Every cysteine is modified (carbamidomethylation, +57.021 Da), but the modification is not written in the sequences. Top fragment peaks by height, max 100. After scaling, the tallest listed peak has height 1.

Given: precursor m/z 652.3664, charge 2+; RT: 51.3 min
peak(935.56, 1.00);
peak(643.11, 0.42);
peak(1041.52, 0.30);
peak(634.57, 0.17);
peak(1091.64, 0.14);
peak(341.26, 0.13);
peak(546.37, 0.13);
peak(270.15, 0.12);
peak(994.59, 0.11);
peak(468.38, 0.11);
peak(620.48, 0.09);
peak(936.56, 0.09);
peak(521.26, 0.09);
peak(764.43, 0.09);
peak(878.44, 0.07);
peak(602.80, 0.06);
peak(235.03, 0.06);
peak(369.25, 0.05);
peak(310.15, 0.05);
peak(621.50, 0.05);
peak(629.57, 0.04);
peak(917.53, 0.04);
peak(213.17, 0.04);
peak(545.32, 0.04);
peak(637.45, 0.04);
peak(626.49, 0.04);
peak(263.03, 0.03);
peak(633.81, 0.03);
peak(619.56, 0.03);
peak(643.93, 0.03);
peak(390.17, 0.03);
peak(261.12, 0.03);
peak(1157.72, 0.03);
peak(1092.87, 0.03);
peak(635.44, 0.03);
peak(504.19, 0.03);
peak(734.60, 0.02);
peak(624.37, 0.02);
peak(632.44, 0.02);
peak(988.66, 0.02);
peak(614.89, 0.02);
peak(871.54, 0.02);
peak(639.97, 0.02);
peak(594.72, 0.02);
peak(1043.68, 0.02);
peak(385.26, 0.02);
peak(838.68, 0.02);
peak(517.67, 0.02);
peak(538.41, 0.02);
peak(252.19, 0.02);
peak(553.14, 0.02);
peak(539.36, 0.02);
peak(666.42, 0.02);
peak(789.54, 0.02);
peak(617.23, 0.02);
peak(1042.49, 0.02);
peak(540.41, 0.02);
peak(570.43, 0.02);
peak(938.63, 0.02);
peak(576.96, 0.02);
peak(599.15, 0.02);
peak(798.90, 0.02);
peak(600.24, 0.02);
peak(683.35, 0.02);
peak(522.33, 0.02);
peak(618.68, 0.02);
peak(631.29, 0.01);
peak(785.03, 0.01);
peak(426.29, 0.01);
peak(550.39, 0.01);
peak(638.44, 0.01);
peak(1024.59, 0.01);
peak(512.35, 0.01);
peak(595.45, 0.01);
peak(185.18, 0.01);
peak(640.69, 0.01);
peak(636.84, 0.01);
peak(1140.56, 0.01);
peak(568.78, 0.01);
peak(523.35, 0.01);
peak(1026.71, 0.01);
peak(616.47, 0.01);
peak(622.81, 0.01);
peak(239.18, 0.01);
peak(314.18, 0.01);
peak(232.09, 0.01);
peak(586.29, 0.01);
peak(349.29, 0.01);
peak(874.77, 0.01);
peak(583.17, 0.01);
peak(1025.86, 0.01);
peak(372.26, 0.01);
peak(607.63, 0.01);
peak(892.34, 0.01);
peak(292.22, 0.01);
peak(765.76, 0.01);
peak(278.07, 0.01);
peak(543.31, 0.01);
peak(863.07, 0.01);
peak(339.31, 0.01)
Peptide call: VIGVPGDKVEYK [0.99]
Modifications: none; Calculated mass: 1302.7184 Da; Precursor mass error: -0.1 ppm; Matched intensity: 59%; Backbone bonds with an ion: 6 of 11; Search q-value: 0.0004; Observed mass: 1302.718 Da; Order not fixed by the main ion series: P5-E10
Matched peaks: y2 = 310.15 | y8 = 935.56 | y8 2+ = 468.38 | y10 = 1091.64 | y10 2+ = 546.37 | y11 2+ = 602.80 | b2 = 213.17 | b3 = 270.15 | b4 = 369.25 | b10 = 994.59 | b11 = 1157.72 | y4-NH3 = 521.26 | y6-NH3 = 764.43 | y8-H2O = 917.53 | b7-H2O = 620.48 | a4 = 341.26 | precursor-H2O 2+ = 643.11 | y4-NH3 M+1 = 522.33 | b7-H2O M+1 = 621.50 | y8 M+1 = 936.56

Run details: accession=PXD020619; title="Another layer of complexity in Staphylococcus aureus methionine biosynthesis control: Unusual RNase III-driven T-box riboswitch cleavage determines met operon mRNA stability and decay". Sample origin: Staphylococcus aureus subsp. aureus str. Newman. Proteolytic enzyme: trypsin. Spectra were acquired by CID fragmentation. Expect fragment mass errors of up to 0.5 m/z.